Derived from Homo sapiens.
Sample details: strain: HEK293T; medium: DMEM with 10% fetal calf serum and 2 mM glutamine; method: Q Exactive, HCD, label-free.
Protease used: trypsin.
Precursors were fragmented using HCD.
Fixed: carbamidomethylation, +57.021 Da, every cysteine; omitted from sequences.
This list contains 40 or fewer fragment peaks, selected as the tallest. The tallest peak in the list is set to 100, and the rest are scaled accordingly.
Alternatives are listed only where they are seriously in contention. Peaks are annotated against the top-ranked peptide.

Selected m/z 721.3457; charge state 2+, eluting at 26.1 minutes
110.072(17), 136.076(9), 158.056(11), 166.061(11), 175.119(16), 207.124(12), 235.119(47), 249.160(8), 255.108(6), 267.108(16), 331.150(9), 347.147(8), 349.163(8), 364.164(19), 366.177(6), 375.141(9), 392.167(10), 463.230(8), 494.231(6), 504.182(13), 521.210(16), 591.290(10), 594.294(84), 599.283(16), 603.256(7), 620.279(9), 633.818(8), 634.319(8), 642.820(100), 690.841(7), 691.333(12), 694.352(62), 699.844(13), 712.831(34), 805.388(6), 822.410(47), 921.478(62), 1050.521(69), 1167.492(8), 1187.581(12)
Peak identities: 110.072 (Imm-H), 136.076 (Imm-Y), 158.056 (b1), 175.119 (y1), 207.124 (int PH-28), 235.119 (int PH), 255.108 (b2), 267.108 (int HE), 364.164 (int PHE), 366.177 (int HEV), 375.141 (b3-17), 392.167 (b3), 463.230 (int PHEV), 504.182 (b4-17), 521.210 (b4), 591.290 (int PHEVQ), 594.294 (y10^2), 603.256 (b5-17), 620.279 (b5), 633.818 (y11-18^2), 634.319 (y11-18^2 M+1), 642.820 (y11^2), 694.352 (y6), 712.831 (p-17^2), 805.388 (y7-17), 822.410 (y7), 921.478 (y8), 1050.521 (y9), 1187.581 (y10)
Rank 1: (+43.01)-NPHEVQPSYATR (prob. 99%)
Modifications: carbamylation on the N-terminus; Chemical formula: C61H92N20O21; Precursor error: +1.6 ppm; Explained intensity: 87%; Protein match: Prolyl hydroxylase EGLN3 (EGLN3, Q9H6Z9); Position in protein: 194-205; Taxon: Homo sapiens; Observed mass: 1440.677 Da; Order not fixed by the main ion series: P7-T11